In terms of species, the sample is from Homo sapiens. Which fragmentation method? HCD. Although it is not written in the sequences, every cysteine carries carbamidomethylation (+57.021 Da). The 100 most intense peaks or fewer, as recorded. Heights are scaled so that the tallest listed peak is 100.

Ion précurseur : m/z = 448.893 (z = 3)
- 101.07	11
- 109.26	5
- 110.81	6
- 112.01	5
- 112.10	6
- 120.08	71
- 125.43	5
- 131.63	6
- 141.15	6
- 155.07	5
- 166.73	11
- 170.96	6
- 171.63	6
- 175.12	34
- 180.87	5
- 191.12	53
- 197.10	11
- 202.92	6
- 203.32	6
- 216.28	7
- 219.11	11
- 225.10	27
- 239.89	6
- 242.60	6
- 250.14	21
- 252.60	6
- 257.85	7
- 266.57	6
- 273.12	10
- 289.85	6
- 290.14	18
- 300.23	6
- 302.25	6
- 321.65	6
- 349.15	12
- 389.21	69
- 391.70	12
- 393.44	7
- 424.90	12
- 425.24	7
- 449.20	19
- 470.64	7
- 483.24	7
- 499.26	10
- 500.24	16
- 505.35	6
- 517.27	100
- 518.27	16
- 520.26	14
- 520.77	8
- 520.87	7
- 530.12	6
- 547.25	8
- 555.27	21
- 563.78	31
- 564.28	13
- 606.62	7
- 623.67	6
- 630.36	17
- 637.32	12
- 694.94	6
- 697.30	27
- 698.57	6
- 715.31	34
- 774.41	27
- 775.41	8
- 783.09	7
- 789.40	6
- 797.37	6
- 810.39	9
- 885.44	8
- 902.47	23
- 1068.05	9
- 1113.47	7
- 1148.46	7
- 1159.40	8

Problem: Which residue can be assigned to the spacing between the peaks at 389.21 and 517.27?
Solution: Difference 128.06, in line with glutamine (Q) (residue mass 128.06).

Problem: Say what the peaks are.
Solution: y1 +R 175.12, y2 +D 290.14, y3 +V 389.21, y4 +Q 517.27, y5 +I 630.36, y7 +GS 774.41, y8 +Q 902.47, y9²⁺ +H 520.26, y10²⁺ +S 563.78, y11²⁺ +F 637.32, b2 +AF 219.11, b7 715.31, y2-NH3 273.12, y4-H2O 499.26, y4-NH3 500.24, y4-H2O²⁺ 250.14, y8-NH3 885.44, y10-NH3²⁺ 555.27, b7-H2O 697.30, b7-H2O²⁺ 349.15, b8-H2O 810.39, a2 191.12, int SH-CO 197.10, int SH 225.10, imm(Q) 101.07, imm(F) 120.08, y4 13C 518.27, y9²⁺ 13C 520.77, y10²⁺ 13C 564.28, y7 13C 775.41

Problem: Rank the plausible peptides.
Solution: {"AFSHQGSIQVDR": "99%"}

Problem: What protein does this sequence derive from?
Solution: Cytochrome P450 4A11 (CYP4A11, Q02928), residues 201 to 212; the same sequence is also encoded elsewhere (other genes: 1).

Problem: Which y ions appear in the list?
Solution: y1, y2, y3, y4, y5, y7, y8, y9, y10 and y11.

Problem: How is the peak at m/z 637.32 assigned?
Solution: The ion observed at m/z 637.32 is y11²⁺. It represents the last 11 residues (FSHQGSIQVDR), charge 2+.

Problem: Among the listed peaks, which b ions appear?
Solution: b2 and b7.